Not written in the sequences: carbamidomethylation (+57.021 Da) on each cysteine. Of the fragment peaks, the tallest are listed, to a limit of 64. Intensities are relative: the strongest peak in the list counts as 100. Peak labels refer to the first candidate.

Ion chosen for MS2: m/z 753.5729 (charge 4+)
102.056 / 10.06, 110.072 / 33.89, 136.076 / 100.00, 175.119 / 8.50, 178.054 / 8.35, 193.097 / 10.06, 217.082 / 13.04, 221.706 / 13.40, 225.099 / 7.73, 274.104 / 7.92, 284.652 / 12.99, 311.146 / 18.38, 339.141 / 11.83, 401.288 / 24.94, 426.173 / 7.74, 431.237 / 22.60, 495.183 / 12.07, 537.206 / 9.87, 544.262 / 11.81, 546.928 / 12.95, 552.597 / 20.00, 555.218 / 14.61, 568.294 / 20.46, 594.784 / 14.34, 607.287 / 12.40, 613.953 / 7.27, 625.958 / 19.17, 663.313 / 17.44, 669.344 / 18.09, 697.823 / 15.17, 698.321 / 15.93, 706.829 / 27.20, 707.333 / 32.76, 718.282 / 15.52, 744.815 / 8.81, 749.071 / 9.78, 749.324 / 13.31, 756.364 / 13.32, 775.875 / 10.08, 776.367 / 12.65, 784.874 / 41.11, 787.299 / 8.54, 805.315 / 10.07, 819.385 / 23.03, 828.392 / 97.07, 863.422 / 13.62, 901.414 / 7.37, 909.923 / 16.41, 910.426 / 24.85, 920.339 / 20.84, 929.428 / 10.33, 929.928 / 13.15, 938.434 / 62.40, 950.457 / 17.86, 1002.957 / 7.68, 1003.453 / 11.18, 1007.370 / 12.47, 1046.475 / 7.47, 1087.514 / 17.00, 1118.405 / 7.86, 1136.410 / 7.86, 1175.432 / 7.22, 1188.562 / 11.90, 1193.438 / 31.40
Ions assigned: 175.119 -> y(1) +R, 431.237 -> y(4) +GQA, 568.294 -> y(5) +H, 284.652 -> y(5)^2, 669.344 -> y(6) +T, 863.422 -> y(8) +GH, 950.457 -> y(9) +S, 1087.514 -> y(10) +H, 544.262 -> y(10)^2, 1188.562 -> y(11) +T, 594.784 -> y(11)^2, 663.313 -> y(12)^2 +H, 706.829 -> y(13)^2 +S, 756.364 -> y(14)^2 +V, 784.874 -> y(15)^2 +G, 828.392 -> y(16)^2 +S, 552.597 -> y(16)^3, 909.923 -> y(17)^2 +Y, 938.434 -> y(18)^2 +G, 625.958 -> y(18)^3, 1002.957 -> y(19)^2 +E, 1046.475 -> y(20)^2 +S, 339.141 -> b(4), 426.173 -> b(5) +S, 555.218 -> b(6) +E, 718.282 -> b(7) +Y, 805.315 -> b(8) +S, 920.339 -> b(9) +D, 1007.370 -> b(10) +S, 1136.410 -> b(11) +E, 1193.438 -> b(12) +G, 697.823 -> y(13)-H2O^2, 698.321 -> y(13)-NH3^2, 775.875 -> y(15)-H2O^2, 776.367 -> y(15)-NH3^2, 819.385 -> y(16)-H2O^2, 901.414 -> y(17)-NH3^2, 929.428 -> y(18)-H2O^2, 929.928 -> y(18)-NH3^2, 537.206 -> b(6)-H2O, 787.299 -> b(8)-H2O, 495.183 -> b(10)-H2O^2, 1118.405 -> b(11)-H2O, 1175.432 -> b(12)-H2O, 311.146 -> a(4), 749.071 -> p-H2O^4, 217.082 -> internal SE, 225.099 -> internal HS, 274.104 -> internal SEG, 102.056 -> imm E, 110.072 -> imm H, 136.076 -> imm Y, 707.333 -> y(13)^2+i, 749.324 -> p-H2O^4+i, 910.426 -> y(17)^2+i, 1003.453 -> y(19)^2+i
Leading candidate: GSGHSEYSDSEGYSGVSHTHSGHTHGQAR
Conf.: very high
Molecular formula: C122H175N43O48
Monoisotopic mass: 3010.2575 Da
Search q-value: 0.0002
Protein match: Filaggrin-2 (FLG2, Q5D862)

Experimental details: Organism of origin: Homo sapiens. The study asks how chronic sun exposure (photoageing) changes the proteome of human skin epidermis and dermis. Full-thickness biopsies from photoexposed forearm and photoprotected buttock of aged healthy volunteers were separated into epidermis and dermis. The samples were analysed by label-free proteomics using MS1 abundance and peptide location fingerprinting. Conditions of this sample: material: skin epidermis. The peptides come from proteins digested with trypsin. Spectra from Q Exactive, fragmentation method HCD.